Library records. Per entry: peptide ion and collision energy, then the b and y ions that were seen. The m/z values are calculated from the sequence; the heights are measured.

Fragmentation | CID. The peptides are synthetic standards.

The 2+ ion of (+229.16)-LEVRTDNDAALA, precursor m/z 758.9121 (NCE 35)
```text
345.213: 10 [y(4)]
472.297: 330 [b(2)]
473.733: 10 [y(9)++]
529.296: 70 [b(7)++]
571.365: 320 [b(3)]
574.283: 20 [y(6)]
586.809: 999 [b(8)++]
622.328: 150 [b(9)++]
657.846: 899 [b(10)++]
689.310: 20 [y(7)]
714.388: 849 [b(11)++]
727.466: 210 [b(4)]
943.541: 70 [b(6)]
946.459: 30 [y(9)]
1057.584: 10 [b(7)]
1172.611: 20 [b(8)]
1243.648: 30 [b(9)]
1314.685: 70 [b(10)]
```

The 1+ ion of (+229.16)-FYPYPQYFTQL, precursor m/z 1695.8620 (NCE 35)
```text
508.277: 20 [y(4)]
540.302: 330 [b(2)]
637.355: 120 [b(3)]
671.340: 30 [y(5)]
799.398: 30 [y(6)]
800.418: 999 [b(4)]
896.451: 619 [y(7)]
897.471: 130 [b(5)]
1025.529: 589 [b(6)]
1059.515: 80 [y(8)]
1156.567: 759 [y(9)]
1188.593: 709 [b(7)]
1319.631: 889 [y(10)]
1335.661: 839 [b(8)]
1436.709: 529 [b(9)]
1564.767: 949 [b(10)]
```

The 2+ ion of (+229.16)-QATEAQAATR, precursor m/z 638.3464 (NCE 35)
```text
276.167: 30 [y(2)]
347.204: 40 [y(3)]
358.229: 539 [b(1)]
373.693: 20 [y(7)++]
418.241: 90 [y(4)]
429.266: 300 [b(2)]
530.314: 240 [b(3)]
546.299: 100 [y(5)]
617.337: 999 [y(6)]
659.356: 689 [b(4)]
730.393: 270 [b(5)]
746.379: 170 [y(7)]
847.427: 410 [y(8)]
858.452: 340 [b(6)]
918.464: 879 [y(9)]
929.489: 340 [b(7)]
1000.526: 310 [b(8)]
1101.574: 220 [b(9)]
```

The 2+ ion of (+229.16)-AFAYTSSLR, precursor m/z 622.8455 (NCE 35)
```text
175.119: 30 [y(1)]
288.203: 50 [y(2)]
301.207: 470 [b(1)]
375.235: 50 [y(3)]
448.276: 370 [b(2)]
462.267: 90 [y(4)]
519.313: 599 [b(3)]
563.315: 200 [y(5)]
682.376: 649 [b(4)]
726.378: 380 [y(6)]
783.424: 400 [b(5)]
797.415: 579 [y(7)]
870.456: 290 [b(6)]
944.484: 999 [y(8)]
957.488: 450 [b(7)]
1070.572: 200 [b(8)]
```

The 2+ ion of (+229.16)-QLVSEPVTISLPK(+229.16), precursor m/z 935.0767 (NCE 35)
```text
358.229: 190 [b(1)]
376.276: 80 [y(1)]
471.313: 240 [b(2)]
473.328: 999 [y(2)]
542.352: 70 [y(8)++]
570.381: 350 [b(3)]
586.413: 100 [y(3)]
606.874: 20 [y(9)++]
650.390: 30 [y(10)++]
657.413: 180 [b(4)]
673.445: 360 [y(4)]
699.924: 20 [y(11)++]
756.466: 10 [y(12)++]
786.456: 949 [b(5)]
883.509: 40 [b(6)]
887.576: 210 [y(6)]
982.577: 190 [b(7)]
986.645: 20 [y(7)]
1083.625: 869 [b(8)]
1196.709: 180 [b(9)]
1212.740: 100 [y(9)]
1283.741: 170 [b(10)]
1299.772: 410 [y(10)]
1396.825: 200 [b(11)]
1398.841: 150 [y(11)]
1493.878: 20 [b(12)]
1511.925: 100 [y(12)]
```

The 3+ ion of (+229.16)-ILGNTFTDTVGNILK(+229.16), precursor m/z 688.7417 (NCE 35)
```text
343.254: 26 [b(1)]
376.276: 441 [y(1)]
456.338: 13 [b(2)]
487.316: 13 [y(7)++]
489.360: 999 [y(2)]
602.444: 117 [y(3)]
627.403: 26 [b(4)]
668.887: 13 [y(10)++]
716.487: 52 [y(4)]
773.508: 221 [y(5)]
804.943: 13 [y(13)++]
861.485: 26 [y(14)++]
872.577: 13 [y(6)]
875.519: 26 [b(6)]
1091.593: 13 [b(8)]
1192.641: 13 [b(9)]
1291.710: 13 [b(10)]
```

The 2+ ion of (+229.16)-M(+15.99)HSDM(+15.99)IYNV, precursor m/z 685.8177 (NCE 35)
```text
232.129: 20 [y(2)]
377.206: 10 [b(1)]
395.193: 30 [y(3)]
432.183: 80 [b(5)++]
488.725: 220 [b(6)++]
497.719: 10 [y(8)++]
508.277: 10 [y(4)]
514.265: 30 [b(2)]
570.257: 290 [b(7)++]
601.297: 20 [b(3)]
627.278: 999 [b(8)++]
655.312: 40 [y(5)]
716.323: 30 [b(4)]
863.359: 30 [b(5)]
976.443: 110 [b(6)]
1139.506: 60 [b(7)]
```

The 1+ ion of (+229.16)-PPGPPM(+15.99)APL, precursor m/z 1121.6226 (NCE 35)
```text
481.297: 193 [b(3)]
578.350: 68 [b(4)]
641.333: 216 [y(6)]
698.354: 34 [y(7)]
795.407: 204 [y(8)]
822.438: 227 [b(6)]
893.475: 999 [b(7)]
990.528: 114 [b(8)]
```

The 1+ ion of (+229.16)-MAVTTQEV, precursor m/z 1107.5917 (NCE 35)
```text
361.211: 80 [b(1)]
432.248: 190 [b(2)]
531.316: 380 [b(3)]
632.364: 260 [b(4)]
733.412: 220 [b(5)]
861.470: 420 [b(6)]
990.513: 999 [b(7)]
```

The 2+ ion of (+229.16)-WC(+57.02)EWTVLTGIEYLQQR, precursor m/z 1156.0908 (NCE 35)
```text
416.250: 333 [b(1)]
431.236: 74 [y(3)]
544.320: 111 [y(4)]
576.280: 333 [b(2)]
660.370: 111 [y(11)++]
705.323: 962 [b(3)]
707.383: 888 [y(5)]
803.933: 37 [y(13)++]
836.426: 518 [y(6)]
891.402: 555 [b(4)]
948.470: 259 [y(15)++]
949.510: 444 [y(7)]
992.450: 925 [b(5)]
1006.532: 962 [y(8)]
1091.518: 999 [b(6)]
1107.579: 999 [y(9)]
1204.602: 703 [b(7)]
1220.663: 999 [y(10)]
1305.650: 296 [b(8)]
1319.732: 481 [y(11)]
1362.671: 148 [b(9)]
1420.779: 518 [y(12)]
1475.755: 222 [b(10)]
1604.798: 185 [b(11)]
1606.859: 592 [y(13)]
1735.901: 111 [y(14)]
1767.861: 74 [b(12)]
1880.945: 74 [b(13)]
1895.932: 111 [y(15)]
```

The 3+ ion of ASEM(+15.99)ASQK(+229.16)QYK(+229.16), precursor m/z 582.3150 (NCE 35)
```text
270.173: 30 [y(2)++]
288.119: 30 [b(3)]
334.202: 20 [y(3)++]
376.276: 490 [y(1)]
435.154: 80 [b(4)]
506.192: 150 [b(5)]
512.831: 380 [y(4)++]
539.339: 999 [y(2)]
593.224: 40 [b(6)]
603.803: 390 [b(9)++]
620.377: 719 [y(6)++]
655.895: 460 [y(7)++]
667.398: 629 [y(3)]
685.335: 340 [b(10)++]
721.282: 80 [b(7)]
729.413: 230 [y(8)++]
793.934: 110 [y(9)++]
```

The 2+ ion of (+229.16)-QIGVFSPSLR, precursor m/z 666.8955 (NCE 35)
```text
280.164: 40 [y(5)++]
288.203: 30 [y(2)]
358.229: 849 [b(1)]
375.235: 20 [y(3)]
471.313: 420 [b(2)]
472.288: 260 [y(4)]
528.334: 240 [b(3)]
559.320: 190 [y(5)]
627.403: 410 [b(4)]
706.388: 320 [y(6)]
774.471: 400 [b(5)]
805.457: 130 [y(7)]
861.503: 589 [b(6)]
862.478: 999 [y(8)]
958.556: 20 [b(7)]
975.562: 899 [y(9)]
1045.588: 140 [b(8)]
1158.672: 210 [b(9)]
```